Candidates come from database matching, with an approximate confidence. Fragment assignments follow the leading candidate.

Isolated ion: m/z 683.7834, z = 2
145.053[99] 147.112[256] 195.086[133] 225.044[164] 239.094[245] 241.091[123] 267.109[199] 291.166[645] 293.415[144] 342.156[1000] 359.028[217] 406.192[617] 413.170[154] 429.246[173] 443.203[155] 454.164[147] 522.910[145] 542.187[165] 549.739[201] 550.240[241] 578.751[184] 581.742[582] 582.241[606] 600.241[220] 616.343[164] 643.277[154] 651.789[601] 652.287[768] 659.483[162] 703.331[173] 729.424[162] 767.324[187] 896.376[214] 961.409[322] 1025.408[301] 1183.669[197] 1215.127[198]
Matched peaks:
  147.112 y1+ +K
  291.166 y3+ +GS
  406.192 y4+ +D
  767.324 y7+ +VM[+15.9949]D
  1025.408 y9+ +EE
  581.742 y10++ +H
  342.156 b3+ +FGH
  600.241 b5+ +EE
  703.331 y7-CH4SO+
  961.409 y9-CH4SO+
  549.739 y10-CH4SO++
  195.086 internal-GH
  267.109 internal-HE
  550.240 y10-CH4SO++ isotope
  582.241 y10++ isotope
Suggested sequence: FGHEEVM[+15.9949]DDGSK (high)
Modified residues: oxidation on M7
Formula: C56H83N15O23S
Calculated monoisotopic mass: 1365.5507 Da
Mass error: +1.1 ppm
Explained intensity: 55%
Backbone bonds with an ion: 6 of 11
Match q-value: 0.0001
Order taken from the database: F1-G2, V6-D8, G10-S11

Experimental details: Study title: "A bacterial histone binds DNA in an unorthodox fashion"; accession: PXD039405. The study tests whether the histone-fold protein Bd0055 is an abundant chromatin component in the predatory bacterium Bdellovibrio bacteriovorus. Label-free proteomics was done on whole cell extracts of attack-phase cells and on sucrose-gradient fractions (soluble top fraction versus nucleoid fraction) to measure protein abundance and nucleoid enrichment. This deposit holds whole cell extract runs and top-fraction runs, each in duplicate. Proteins were subjected to digestion with trypsin. Ion dissociation was performed by HCD.